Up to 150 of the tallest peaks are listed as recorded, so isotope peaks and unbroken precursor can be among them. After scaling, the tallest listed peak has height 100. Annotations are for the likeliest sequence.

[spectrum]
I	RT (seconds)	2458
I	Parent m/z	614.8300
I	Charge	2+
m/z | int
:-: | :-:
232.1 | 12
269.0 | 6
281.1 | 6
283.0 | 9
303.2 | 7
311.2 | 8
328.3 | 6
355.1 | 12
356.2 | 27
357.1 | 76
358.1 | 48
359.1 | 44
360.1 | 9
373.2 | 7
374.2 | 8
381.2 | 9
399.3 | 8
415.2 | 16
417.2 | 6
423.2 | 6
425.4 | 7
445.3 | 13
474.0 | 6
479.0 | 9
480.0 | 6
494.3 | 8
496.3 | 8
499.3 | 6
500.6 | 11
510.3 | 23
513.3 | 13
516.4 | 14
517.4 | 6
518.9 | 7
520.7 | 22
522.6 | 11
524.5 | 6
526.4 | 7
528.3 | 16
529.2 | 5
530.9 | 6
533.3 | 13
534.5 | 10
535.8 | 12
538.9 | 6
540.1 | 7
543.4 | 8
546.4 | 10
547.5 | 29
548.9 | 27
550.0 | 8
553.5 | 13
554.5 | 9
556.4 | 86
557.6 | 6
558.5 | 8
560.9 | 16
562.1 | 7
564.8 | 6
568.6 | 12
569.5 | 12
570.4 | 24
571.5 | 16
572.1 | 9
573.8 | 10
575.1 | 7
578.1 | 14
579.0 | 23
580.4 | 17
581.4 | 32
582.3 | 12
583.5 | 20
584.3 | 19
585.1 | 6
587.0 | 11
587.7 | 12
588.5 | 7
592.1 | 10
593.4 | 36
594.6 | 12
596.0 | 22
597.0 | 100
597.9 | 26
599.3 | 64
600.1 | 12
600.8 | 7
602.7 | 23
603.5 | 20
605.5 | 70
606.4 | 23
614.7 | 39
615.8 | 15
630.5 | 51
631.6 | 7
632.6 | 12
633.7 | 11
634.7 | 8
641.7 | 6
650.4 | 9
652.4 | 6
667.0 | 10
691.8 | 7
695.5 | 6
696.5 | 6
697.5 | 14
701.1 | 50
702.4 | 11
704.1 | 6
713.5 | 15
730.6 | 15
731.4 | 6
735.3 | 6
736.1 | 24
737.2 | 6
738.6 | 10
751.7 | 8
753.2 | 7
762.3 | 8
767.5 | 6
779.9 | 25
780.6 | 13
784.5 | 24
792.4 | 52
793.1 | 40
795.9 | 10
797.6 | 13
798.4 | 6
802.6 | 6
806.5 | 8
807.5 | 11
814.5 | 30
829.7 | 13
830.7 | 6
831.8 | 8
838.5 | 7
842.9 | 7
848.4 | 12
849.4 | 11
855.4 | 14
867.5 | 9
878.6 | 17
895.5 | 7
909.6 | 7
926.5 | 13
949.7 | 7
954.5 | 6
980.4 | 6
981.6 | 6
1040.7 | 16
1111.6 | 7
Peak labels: 303.2 -> y3 | 374.2 -> y4 | 445.3 -> y5 | 516.4 -> y6 | 630.5 -> y7 | 701.1 -> y8 | 814.5 -> y9 | 415.2 -> b4 | 528.3 -> b5 | 599.3 -> b6 | 713.5 -> b7 | 784.5 -> b8 | 855.4 -> b9 | 926.5 -> b10 | 1040.7 -> b11 | 1111.6 -> b12 | 356.2 -> y4-H2O | 499.3 -> y6-NH3 | 510.3 -> b5-H2O | 581.4 -> b6-H2O | 695.5 -> b7-H2O | 696.5 -> b7-NH3 | 767.5 -> b8-NH3 | 838.5 -> b9-NH3 | 909.6 -> b10-NH3 | 605.5 -> precursor-H2O(2+) | 517.4 -> y6 iso1 | 529.2 -> b5 iso1 | 582.3 -> b6-H2O iso1 | 631.6 -> y7 iso1
Proposed peptides:
1. ESVVLANAAANAV, probability 0.99
Mods: none
Molecular formula: C52H89N15O19
Precursor mass error: -0.4 ppm
Intensity explained: 25%
Bonds covered: 9 of 12
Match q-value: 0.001
Protein match: Chorismate mutase subfamily protein (ACA1_187750, L8GTD0)
Species: Acanthamoeba castellanii

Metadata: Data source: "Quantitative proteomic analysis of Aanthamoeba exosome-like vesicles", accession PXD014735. The biological source of the sample is Acanthamoeba castellanii. The study characterises extracellular vesicles released by the free-living amoeba Acanthamoeba castellanii and tests their effects on host cells. Vesicles purified from culture supernatant were profiled by label-free LC-MS/MS proteomics in a single run. EVs isolated from cell-free PYG culture medium by centrifugation and exosome isolation reagent; 10 µg protein reduced, alkylated, trypsin digested in solution, desalted; nanoLC-LTQ-Orbitrap, CID, label-free. Recorded for this sample: strain: ATCC 30010; material: extracellular vesicles from culture supernatant; medium: PYG medium (proteose peptone yeast extract glucose); extract: exosome-like vesicle protein, trypsin digest, desalted. enzyme=trypsin. How were the spectra acquired? On LTQ Orbitrap, using CID. Fragment masses are of low resolution, good to about 0.5 m/z.